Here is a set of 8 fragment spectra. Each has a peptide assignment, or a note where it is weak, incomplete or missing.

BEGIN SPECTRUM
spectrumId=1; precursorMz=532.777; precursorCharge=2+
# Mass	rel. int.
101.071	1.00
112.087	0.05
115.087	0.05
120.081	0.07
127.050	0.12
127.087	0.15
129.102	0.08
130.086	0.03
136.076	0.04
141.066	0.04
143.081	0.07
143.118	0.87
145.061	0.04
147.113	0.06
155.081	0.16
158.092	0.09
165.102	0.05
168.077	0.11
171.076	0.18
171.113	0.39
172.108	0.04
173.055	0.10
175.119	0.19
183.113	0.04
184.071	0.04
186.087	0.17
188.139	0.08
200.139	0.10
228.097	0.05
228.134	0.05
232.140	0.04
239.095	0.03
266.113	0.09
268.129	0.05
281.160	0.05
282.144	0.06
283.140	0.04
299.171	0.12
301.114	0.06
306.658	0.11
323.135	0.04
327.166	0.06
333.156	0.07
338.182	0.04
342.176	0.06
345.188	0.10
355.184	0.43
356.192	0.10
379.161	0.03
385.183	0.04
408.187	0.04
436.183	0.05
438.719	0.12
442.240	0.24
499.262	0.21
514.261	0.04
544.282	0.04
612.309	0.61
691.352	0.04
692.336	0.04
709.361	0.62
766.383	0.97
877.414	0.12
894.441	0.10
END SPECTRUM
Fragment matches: 175.12 (y1), 232.14 (y2), 345.19 (y3), 442.24 (y4), 499.26 (y5), 612.31 (y6), 306.66 (y6(2+)), 709.36 (y7), 355.18 (y7(2+)), 766.38 (y8), 894.44 (y9), 171.11 (b2), 299.17 (b3), 356.19 (b4), 158.09 (y1-NH3), 692.34 (y7-NH3), 877.41 (y9-NH3), 281.16 (b3-H2O), 282.14 (b3-NH3), 338.18 (b4-H2O), 143.12 (a2), 127.09 (internal-GP-CO), 143.08 (internal-P[+15.9949]G-CO), 155.08 (internal-GP), 171.08 (internal-P[+15.9949]G), 186.09 (internal-QG), 268.13 (internal-GPP[+15.9949]), 283.14 (internal-QGP), 101.07 (immonium Q), 112.09 (immonium R-NH3)
Shortlist:
* GLQGPP[+15.9949]GPP[+15.9949]GR (75%)
* none of these (25%)

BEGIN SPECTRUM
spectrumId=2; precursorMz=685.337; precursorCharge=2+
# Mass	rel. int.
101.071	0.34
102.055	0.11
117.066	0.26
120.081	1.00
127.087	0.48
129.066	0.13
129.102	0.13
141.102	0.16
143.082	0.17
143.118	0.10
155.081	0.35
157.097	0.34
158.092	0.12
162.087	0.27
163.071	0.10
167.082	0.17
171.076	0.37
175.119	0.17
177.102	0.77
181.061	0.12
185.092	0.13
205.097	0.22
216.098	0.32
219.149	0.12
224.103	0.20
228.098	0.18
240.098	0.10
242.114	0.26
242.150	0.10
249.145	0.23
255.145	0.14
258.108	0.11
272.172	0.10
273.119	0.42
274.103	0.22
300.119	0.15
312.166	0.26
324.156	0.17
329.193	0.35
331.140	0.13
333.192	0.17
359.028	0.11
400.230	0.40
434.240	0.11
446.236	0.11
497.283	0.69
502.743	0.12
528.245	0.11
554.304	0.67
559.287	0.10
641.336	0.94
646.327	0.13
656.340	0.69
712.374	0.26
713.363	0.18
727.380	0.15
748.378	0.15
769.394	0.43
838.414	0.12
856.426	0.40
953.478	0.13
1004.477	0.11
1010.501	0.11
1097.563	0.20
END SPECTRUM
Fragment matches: 333.19 (y2), 559.29 (y4), 656.34 (y5), 727.38 (y6), 856.43 (y7), 1097.56 (y9), 273.12 (b2), 129.10 (y1-H2O), 838.41 (y7-H2O), 117.07 (a1), 101.07 (immonium Q), 102.06 (immonium E)
Shortlist:
* [+57.0215]-SQLQEAPPEWK (70%)
* none of these (30%)

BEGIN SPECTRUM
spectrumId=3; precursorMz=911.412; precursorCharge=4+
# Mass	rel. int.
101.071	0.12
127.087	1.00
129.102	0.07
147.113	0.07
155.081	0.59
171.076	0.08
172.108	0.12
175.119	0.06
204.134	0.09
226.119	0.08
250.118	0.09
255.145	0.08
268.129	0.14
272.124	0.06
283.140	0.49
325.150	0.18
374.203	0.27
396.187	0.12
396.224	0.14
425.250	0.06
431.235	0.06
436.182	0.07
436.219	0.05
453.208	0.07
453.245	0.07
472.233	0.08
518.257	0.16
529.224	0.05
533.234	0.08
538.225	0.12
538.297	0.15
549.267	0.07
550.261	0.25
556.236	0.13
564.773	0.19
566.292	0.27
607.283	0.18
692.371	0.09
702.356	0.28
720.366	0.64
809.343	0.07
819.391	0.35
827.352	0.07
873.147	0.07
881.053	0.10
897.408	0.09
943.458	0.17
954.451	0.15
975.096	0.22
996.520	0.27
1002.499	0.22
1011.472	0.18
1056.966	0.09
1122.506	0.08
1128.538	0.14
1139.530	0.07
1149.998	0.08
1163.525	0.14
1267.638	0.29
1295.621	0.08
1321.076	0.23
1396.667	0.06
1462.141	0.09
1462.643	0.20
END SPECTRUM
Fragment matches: 147.11 (y1), 204.13 (y2), 374.20 (y4), 518.26 (y6), 943.46 (y10), 472.23 (y10(2+)), 1128.54 (y12), 564.77 (y12(2+)), 1056.97 (y22(2+)), 1150.00 (y24(2+)), 1321.08 (y28(2+)), 881.05 (y28(3+)), 1462.14 (y31(2+)), 975.10 (y31(3+)), 1163.53 (y37(3+)), 155.08 (b2), 268.13 (b3), 325.15 (b4), 550.26 (b6), 607.28 (b7), 720.37 (b8), 1002.50 (b11), 129.10 (y1-H2O), 250.12 (b3-H2O), 533.23 (b6-NH3), 702.36 (b8-H2O), 127.09 (a2), 692.37 (a8), 171.08 (internal-P[+15.9949]G), 226.12 (internal-PQ), 272.12 (internal-P[+15.9949]GT), 283.14 (internal-GPQ), 396.19 (internal-P[+15.9949]GPQ), 396.22 (internal-PQGL), 453.21 (internal-P[+15.9949]GPQG), 529.22 (internal-P[+15.9949]GTAGE), 566.29 (internal-P[+15.9949]GPQGL), 101.07 (immonium Q), 1462.64 (y31(2+) 13C)
Shortlist:
* GPP[+15.9949]GPQGLPGQP[+15.9949]GTAGEP[+15.9949]GRDGNP[+15.9949]GSDGQPGRDGSP[+15.9949]GGK (35%)
* none of these (65%)

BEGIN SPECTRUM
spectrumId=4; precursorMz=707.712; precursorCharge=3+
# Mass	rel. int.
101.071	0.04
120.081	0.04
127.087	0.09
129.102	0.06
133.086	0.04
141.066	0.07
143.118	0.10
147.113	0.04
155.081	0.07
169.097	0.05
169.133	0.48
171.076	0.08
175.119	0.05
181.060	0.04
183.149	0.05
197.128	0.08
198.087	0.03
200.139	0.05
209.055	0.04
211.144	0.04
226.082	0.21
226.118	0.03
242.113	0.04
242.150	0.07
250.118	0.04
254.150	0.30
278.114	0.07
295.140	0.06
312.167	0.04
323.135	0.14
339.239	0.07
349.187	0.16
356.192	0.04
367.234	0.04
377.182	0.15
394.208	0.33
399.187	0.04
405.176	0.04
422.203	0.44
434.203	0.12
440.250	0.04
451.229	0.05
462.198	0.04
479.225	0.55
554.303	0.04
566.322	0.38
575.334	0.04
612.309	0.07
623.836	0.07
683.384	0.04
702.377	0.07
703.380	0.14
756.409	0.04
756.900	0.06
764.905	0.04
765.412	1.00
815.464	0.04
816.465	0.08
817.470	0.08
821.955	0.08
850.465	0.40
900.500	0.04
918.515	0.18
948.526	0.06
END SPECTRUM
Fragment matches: none
Shortlist: unknown

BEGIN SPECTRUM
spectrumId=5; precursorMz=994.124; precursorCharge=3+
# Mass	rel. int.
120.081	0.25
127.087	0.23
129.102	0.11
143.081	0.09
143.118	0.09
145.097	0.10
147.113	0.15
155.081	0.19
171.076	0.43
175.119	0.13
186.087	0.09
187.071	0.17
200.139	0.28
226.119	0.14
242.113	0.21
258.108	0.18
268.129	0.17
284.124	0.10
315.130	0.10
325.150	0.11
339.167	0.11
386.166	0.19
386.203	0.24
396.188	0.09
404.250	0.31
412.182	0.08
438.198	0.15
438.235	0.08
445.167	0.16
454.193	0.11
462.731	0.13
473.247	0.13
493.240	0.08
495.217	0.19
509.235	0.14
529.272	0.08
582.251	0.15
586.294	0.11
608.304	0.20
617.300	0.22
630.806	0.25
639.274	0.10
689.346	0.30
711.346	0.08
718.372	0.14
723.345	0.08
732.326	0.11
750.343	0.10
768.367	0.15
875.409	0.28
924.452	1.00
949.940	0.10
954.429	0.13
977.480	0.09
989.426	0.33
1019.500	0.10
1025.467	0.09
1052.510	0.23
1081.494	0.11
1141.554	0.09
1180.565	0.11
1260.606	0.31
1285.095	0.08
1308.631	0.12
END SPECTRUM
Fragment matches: 147.11 (y1), 404.25 (y4), 689.35 (y7), 875.41 (y9), 949.94 (y20(2+)), 1285.10 (y28(2+)), 187.07 (b2), 258.11 (b3), 315.13 (b4), 412.18 (b5), 582.25 (b7), 750.34 (b9), 954.43 (b11), 1025.47 (b12), 129.10 (y1-H2O), 732.33 (b9-H2O), 226.12 (internal-AGP), 242.11 (internal-AGP[+15.9949]), 268.13 (internal-GPP[+15.9949]), 284.12 (internal-GP[+15.9949]P[+15.9949]), 325.15 (internal-GPP[+15.9949]G), 339.17 (internal-AGPP[+15.9949]), 386.20 (internal-AKGE), 396.19 (internal-P[+15.9949]GPAG), 493.24 (internal-PP[+15.9949]GPAG), 120.08 (immonium F)
Shortlist:
* GEAGPP[+15.9949]GPAGFAGP[+15.9949]P[+15.9949]GADGQP[+15.9949]GAKGEP[+15.9949]GDTGVK (35%)
* none of these (65%)

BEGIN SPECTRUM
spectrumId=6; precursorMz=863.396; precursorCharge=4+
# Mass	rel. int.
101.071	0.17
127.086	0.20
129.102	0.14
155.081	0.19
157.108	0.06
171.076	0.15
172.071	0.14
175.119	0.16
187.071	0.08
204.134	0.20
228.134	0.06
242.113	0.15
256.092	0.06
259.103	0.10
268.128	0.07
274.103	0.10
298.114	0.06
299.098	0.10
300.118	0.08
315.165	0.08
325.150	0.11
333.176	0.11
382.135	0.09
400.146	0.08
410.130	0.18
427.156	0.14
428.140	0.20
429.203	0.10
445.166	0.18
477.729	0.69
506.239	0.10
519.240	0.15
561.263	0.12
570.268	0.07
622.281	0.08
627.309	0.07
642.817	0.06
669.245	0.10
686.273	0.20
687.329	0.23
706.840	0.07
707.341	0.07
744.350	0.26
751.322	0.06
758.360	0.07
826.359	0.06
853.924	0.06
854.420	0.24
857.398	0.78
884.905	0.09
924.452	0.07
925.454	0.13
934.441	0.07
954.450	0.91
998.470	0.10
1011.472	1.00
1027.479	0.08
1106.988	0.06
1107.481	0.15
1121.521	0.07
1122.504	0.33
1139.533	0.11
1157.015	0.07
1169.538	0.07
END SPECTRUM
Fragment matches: 204.13 (y2), 333.18 (y3), 519.24 (y5), 687.33 (y7), 744.35 (y8), 857.40 (y9), 429.20 (y9(2+)), 954.45 (y10), 477.73 (y10(2+)), 1011.47 (y11), 506.24 (y11(2+)), 1139.53 (y12), 570.27 (y12(2+)), 172.07 (b2), 259.10 (b3), 445.17 (b5), 686.27 (b8), 1106.99 (b25(2+)), 129.10 (y1-H2O), 315.17 (y3-H2O), 1121.52 (y12-H2O), 1122.50 (y12-NH3), 561.26 (y12-H2O(2+)), 298.11 (b4-H2O), 299.10 (b4-NH3), 427.16 (b5-H2O), 428.14 (b5-NH3), 669.25 (b8-NH3), 127.09 (internal-GP-CO), 155.08 (internal-GP), 171.08 (internal-P[+15.9949]G), 187.07 (internal-GE), 228.13 (internal-VQ), 242.11 (internal-P[+15.9949]GA), 256.09 (internal-SGE-H2O), 268.13 (internal-GPP[+15.9949]), 274.10 (internal-SGE), 300.12 (internal-GEP[+15.9949]), 325.15 (internal-GPP[+15.9949]G), 101.07 (immonium Q), 1107.48 (b25(2+) 13C)
Shortlist:
* GNSGEP[+15.9949]GAP[+15.9949]GNKGDTGAKGEP[+15.9949]GATGVQGPP[+15.9949]GPAGEEGK (40%)
* none of these (60%)

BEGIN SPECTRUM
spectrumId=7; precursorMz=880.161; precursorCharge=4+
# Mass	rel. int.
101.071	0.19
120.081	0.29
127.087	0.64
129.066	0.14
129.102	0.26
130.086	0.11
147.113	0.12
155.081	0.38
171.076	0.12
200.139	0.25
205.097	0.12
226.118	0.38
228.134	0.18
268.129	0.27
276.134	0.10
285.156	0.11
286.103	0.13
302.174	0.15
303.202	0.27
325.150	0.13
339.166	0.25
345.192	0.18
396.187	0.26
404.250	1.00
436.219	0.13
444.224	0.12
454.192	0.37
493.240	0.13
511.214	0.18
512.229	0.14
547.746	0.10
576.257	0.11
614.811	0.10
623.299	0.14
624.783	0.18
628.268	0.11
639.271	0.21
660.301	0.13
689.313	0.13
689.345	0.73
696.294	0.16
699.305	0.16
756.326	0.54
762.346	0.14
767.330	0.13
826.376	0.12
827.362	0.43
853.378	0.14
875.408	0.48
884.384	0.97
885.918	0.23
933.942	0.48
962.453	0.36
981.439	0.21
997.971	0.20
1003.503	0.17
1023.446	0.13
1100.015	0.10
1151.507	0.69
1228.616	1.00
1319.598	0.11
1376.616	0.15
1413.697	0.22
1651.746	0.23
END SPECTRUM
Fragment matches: 147.11 (y1), 303.20 (y3), 404.25 (y4), 689.35 (y7), 875.41 (y9), 1003.50 (y10), 1228.62 (y13), 614.81 (y13(2+)), 1413.70 (y15), 933.94 (y20(2+)), 962.45 (y21(2+)), 997.97 (y22(2+)), 1100.02 (y24(2+)), 129.07 (b2), 756.33 (b8), 827.36 (b9), 884.38 (b10), 981.44 (b11), 547.75 (b12(2+)), 1151.51 (b13), 576.26 (b13(2+)), 624.78 (b14(2+)), 1319.60 (b15), 660.30 (b15(2+)), 1376.62 (b16), 762.35 (b17(2+)), 1651.75 (b19), 826.38 (b19(2+)), 129.10 (y1-H2O), 130.09 (y1-NH3), 101.07 (a2), 127.09 (internal-GP-CO), 155.08 (internal-GP), 171.08 (internal-P[+15.9949]G), 200.14 (internal-AK), 205.10 (internal-GF), 226.12 (internal-QP), 268.13 (internal-GPP[+15.9949]), 276.13 (internal-AGF), 286.10 (internal-P[+15.9949]GD), 325.15 (internal-GPP[+15.9949]G), 339.17 (internal-AGPP[+15.9949]), 396.19 (internal-P[+15.9949]GPAG), 436.22 (internal-PP[+15.9949]GPA), 444.22 (internal-PAGFA), 454.19 (internal-PP[+15.9949]GAD), 493.24 (internal-PP[+15.9949]GPAG), 511.21 (internal-PP[+15.9949]GADG), 628.27 (internal-P[+15.9949]GDRGE), 120.08 (immonium F)
Shortlist:
* GAP[+15.9949]GDRGEAGPP[+15.9949]GPAGFAGPP[+15.9949]GADGQPGAKGEP[+15.9949]GDTGVK (70%)
* none of these (30%)

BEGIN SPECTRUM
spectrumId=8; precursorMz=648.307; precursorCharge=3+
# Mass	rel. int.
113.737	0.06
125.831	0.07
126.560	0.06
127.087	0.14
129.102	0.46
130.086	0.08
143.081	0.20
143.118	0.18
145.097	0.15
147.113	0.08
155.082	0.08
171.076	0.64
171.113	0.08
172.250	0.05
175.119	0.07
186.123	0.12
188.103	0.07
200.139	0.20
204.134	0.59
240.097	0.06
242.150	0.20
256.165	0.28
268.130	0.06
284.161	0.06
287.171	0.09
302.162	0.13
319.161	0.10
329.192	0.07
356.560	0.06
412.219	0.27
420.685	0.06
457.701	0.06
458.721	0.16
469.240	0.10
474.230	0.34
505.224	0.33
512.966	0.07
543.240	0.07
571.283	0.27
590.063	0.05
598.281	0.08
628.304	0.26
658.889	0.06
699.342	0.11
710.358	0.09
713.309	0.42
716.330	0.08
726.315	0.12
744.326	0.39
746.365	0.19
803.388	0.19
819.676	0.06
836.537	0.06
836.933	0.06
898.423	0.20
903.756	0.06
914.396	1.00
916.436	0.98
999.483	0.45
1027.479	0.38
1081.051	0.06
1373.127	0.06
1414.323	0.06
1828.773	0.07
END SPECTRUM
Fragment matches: 147.11 (y1), 204.13 (y2), 319.16 (y3), 505.22 (y5), 746.37 (y7), 803.39 (y8), 916.44 (y9), 458.72 (y9(2+)), 744.33 (b8), 914.40 (b10), 457.70 (b10(2+)), 1027.48 (b11), 129.10 (y1-H2O), 130.09 (y1-NH3), 186.12 (y2-H2O), 898.42 (y9-H2O), 726.32 (b8-H2O), 716.33 (a8), 999.48 (a11), 143.08 (internal-P[+15.9949]G-CO), 143.12 (internal-GI-CO), 171.08 (internal-P[+15.9949]G), 171.11 (internal-GI), 242.15 (internal-P[+15.9949]K), 284.16 (internal-P[+15.9949]GI), 412.22 (internal-P[+15.9949]GP[+15.9949]K), 469.24 (internal-P[+15.9949]GP[+15.9949]KG), 543.24 (internal-P[+15.9949]KGED), 598.28 (internal-P[+15.9949]GP[+15.9949]KGE)
Shortlist:
* GERGEAGSP[+15.9949]GIP[+15.9949]GP[+15.9949]KGEDGK (40%)
* none of these (60%)

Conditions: The study covers Homo sapiens and Mus musculus. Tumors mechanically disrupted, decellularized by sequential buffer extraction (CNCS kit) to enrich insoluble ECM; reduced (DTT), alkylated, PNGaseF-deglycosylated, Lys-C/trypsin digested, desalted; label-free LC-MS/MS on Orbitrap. Conditions of this sample: strain: HEp3; material: tumor xenograft; health: head and neck squamous cell carcinoma; tumor state: proliferative; extract: decellularized ECM-enriched insoluble fraction. The digest was prepared with trypsin. Source instrument: LTQ Orbitrap Velos.